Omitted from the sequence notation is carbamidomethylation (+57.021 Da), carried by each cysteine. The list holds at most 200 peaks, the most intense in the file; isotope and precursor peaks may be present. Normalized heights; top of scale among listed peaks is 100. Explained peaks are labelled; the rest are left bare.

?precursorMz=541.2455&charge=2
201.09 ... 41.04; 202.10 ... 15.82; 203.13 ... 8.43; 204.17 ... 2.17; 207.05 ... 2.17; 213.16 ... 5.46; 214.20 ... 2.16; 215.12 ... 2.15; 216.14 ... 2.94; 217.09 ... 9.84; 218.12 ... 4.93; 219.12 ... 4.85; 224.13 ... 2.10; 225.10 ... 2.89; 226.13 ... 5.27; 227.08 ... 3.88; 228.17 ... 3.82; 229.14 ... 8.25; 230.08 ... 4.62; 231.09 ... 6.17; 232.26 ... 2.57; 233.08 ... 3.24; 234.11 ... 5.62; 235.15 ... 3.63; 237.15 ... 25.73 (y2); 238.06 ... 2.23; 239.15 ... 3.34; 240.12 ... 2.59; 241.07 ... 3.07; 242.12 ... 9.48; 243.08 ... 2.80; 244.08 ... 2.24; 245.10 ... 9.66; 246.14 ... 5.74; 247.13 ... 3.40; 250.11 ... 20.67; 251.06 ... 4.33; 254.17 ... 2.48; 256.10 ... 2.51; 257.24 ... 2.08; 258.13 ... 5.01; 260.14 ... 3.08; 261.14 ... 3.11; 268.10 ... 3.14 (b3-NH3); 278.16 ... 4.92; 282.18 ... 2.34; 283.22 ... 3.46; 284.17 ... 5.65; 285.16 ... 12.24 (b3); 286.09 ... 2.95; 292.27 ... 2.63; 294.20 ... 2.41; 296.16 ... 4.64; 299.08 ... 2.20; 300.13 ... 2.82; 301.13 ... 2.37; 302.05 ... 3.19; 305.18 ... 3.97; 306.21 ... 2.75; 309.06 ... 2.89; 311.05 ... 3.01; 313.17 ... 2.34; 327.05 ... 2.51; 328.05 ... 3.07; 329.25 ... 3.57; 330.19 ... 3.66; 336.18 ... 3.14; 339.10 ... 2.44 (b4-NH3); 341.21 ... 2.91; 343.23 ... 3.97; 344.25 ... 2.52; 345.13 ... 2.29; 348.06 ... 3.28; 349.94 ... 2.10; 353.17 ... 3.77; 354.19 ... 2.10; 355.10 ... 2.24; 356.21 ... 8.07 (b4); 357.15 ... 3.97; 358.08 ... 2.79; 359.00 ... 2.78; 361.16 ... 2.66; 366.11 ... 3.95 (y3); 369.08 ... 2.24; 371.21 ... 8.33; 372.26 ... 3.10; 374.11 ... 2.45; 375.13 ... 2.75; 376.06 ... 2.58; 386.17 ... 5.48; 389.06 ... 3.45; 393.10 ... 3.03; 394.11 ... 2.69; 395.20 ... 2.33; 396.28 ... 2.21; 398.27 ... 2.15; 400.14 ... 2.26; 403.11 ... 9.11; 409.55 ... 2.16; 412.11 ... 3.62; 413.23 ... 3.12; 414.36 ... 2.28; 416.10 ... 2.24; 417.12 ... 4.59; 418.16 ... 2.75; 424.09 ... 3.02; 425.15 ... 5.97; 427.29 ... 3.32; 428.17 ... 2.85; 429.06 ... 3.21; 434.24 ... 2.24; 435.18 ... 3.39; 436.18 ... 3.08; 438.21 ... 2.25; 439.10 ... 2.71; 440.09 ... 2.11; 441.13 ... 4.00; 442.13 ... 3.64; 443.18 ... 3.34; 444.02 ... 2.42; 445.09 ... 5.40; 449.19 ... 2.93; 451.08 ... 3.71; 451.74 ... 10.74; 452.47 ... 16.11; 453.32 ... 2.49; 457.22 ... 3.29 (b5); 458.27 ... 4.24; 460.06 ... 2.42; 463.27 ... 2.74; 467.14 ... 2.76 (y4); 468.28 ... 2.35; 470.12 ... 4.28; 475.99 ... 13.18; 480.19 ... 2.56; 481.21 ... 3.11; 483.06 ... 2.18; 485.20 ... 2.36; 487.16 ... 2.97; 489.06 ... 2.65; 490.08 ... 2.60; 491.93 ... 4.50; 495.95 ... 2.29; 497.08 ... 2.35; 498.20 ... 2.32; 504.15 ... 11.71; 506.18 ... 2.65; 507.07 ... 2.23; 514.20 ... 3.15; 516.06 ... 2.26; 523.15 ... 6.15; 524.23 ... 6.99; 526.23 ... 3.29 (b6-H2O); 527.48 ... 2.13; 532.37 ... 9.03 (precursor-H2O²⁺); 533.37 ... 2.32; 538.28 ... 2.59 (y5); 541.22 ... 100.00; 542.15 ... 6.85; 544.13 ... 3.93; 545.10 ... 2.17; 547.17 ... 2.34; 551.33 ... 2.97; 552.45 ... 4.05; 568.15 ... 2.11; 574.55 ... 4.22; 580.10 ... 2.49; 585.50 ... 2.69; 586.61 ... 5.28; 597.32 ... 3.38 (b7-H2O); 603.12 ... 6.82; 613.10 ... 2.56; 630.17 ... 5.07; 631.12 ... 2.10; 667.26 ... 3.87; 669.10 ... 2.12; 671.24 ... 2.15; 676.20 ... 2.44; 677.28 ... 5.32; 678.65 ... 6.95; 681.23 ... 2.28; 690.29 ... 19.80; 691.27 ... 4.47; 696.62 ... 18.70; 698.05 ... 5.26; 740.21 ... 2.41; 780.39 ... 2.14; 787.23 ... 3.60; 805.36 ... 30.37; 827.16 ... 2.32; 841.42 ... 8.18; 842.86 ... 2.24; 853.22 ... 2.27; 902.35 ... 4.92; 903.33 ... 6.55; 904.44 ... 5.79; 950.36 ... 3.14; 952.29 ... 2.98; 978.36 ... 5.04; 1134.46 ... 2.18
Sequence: GVQATSATESM (prob. 0.90)
Modified residues: none | Chemical formula: C42H72N12O19S | Theoretical neutral mass: 1080.4757 Da | Protein: Uncharacterized HTH-type transcriptional regulator YdeS (ydeS, P96676) | Protein positions: 188-198 | Organism: Bacillus subtilis | Precursor neutral mass: 1080.476 Da | Stretches of unproven order: G1-Q3, S10-M11

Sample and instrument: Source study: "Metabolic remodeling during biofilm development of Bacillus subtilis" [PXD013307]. organism=Bacillus subtilis subsp. subtilis NCIB 3610 = ATCC 6051 = DSM 10. Sample details: strain: NCIB 3610; material: pellicle biofilm cells; time: 32 h. Protease for the digest: trypsin. The fragments were produced by HCD. The fragment scans are low resolution (about ±0.5 m/z).